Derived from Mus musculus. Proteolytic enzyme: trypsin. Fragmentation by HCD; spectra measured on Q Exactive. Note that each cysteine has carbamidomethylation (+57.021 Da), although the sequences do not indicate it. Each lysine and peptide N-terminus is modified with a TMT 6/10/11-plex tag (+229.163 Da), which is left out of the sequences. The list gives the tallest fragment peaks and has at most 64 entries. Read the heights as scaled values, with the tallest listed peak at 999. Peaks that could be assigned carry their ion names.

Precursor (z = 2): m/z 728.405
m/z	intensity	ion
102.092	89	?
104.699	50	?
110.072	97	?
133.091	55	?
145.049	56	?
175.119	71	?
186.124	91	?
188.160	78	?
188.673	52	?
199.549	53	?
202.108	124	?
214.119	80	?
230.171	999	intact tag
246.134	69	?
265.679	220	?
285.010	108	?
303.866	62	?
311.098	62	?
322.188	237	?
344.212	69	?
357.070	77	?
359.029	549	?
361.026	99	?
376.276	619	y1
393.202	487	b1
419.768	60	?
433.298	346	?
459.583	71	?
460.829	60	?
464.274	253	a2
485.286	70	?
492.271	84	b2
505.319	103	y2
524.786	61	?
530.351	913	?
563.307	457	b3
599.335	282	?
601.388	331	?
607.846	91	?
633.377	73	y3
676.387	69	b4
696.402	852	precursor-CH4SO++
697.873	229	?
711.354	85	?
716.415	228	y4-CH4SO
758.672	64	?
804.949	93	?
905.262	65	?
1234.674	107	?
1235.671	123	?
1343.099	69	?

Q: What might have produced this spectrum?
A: M(+31.99)VALM(+15.99)QEK
Confidence in the match: highly likely